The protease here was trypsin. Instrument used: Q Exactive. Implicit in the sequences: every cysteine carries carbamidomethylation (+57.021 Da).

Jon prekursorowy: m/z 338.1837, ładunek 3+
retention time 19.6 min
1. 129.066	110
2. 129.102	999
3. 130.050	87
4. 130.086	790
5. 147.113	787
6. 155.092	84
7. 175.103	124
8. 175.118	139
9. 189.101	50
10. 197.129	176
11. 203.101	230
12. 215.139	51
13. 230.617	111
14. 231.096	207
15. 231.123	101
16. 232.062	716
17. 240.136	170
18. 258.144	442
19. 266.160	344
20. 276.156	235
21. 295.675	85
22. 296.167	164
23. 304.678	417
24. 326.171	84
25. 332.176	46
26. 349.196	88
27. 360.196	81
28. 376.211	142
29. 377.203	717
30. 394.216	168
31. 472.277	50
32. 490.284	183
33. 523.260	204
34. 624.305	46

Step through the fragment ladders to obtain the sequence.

The precursor at m/z 338.1837, charge 3+, has a neutral mass of 1011.529 Da.

Stepping through the y ions from the C-terminus, beginning from water plus a proton (19.018):
y1 147.113: +128.095 = K
y2 276.156: +129.043 = E
y3 377.203: +101.047 = T
y4 490.284: +113.081 = L/I
Between the last y ion and the whole peptide (MH+): 522.25 = an unassigned stretch

b ions, from the N-terminus, starting at a proton (1.007):
b2 266.160: +265.153 = a gap that could be H + K
b3 394.216: +128.056 = Q
b4 523.260: +129.044 = E

That gives [265.153 Da]QELTEK; these steps do not settle the rest. Each L may be isoleucine.

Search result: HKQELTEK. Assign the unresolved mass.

HK weighs 265.154, for the gap of 265.153.
The peptide's calculated mass is 1011.535 Da.

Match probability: 99%
Ions assigned: 129.10 (y1-H2O), 130.09 (y1-NH3), 147.11 (y1), 189.10 (b3-NH3(2+)), 197.13 (int LT-H2O), 203.10 (int TE-CO), 215.14 (int LT), 231.10 (int TE), 258.14 (y2-H2O), 266.16 (b2), 276.16 (y2), 332.18 (precursor-H2O(3+)), 360.20 (b6-H2O(2+)), 376.21 (b3-H2O), 377.20 (y3), 394.22 (b3), 472.28 (y4-H2O), 490.28 (y4), 523.26 (b4)